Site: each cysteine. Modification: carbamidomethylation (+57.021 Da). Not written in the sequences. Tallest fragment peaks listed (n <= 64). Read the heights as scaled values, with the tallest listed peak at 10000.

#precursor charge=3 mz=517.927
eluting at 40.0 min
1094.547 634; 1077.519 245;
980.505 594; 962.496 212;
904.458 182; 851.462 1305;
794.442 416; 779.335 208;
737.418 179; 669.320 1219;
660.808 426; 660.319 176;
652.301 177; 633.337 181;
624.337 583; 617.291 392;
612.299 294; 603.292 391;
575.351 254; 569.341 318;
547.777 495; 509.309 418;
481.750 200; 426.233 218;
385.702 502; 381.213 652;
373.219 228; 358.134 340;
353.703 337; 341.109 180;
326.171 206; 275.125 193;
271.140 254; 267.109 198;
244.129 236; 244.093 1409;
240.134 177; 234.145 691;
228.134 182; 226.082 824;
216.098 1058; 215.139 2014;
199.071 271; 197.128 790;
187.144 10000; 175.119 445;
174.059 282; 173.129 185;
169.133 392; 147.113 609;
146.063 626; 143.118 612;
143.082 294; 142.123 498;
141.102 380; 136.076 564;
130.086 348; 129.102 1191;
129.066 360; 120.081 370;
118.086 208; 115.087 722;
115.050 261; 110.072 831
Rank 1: TINENEGGIDKFSK
Certainty: 99%
Bond coverage: 12 of 13
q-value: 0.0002
Source protein: 1,4-alpha-glucan-branching enzyme (A0A0F7SMD3)
Location: 42-55
Taxon: Phaffia rhodozyma
Peaks accounted for: 115.050 = int GG, 120.081 = imm(F), 129.102 = y1-H2O, 130.086 = y1-NH3, 147.113 = y1, 187.144 = a2, 197.128 = b2-H2O, 215.139 = b2, 216.098 = int NE-CO, 226.082 = int NE-H2O, 228.134 = int IN, 234.145 = y2, 244.093 = int NE, 244.129 = int DK, 358.134 = int NEN, 381.213 = y3, 426.233 = y8(2+), 481.750 = y9-H2O(2+), 509.309 = y4, 547.777 = y10(2+), 603.292 = y11-H2O(2+), 612.299 = y11(2+), 624.337 = y5, 660.319 = y12-H2O(2+), 660.808 = y12-NH3(2+), 669.320 = y12(2+), 737.418 = y6, 794.442 = y7, 851.462 = y8, 962.496 = y9-H2O, 980.505 = y9, 1077.519 = y10-NH3, 1094.547 = y10

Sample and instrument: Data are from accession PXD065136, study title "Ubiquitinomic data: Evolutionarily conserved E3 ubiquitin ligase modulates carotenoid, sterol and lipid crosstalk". The sample derives from Phaffia rhodozyma. Conditions of this sample: strain: CBS 6938; genotype: wild type; material: cells; time: 12 h culture; extract: K-ε-GG ubiquitin remnant peptide enrichment. For digestion, trypsin was used. The instrument in this experiment was Q Exactive HF-X; ions were fragmented by HCD.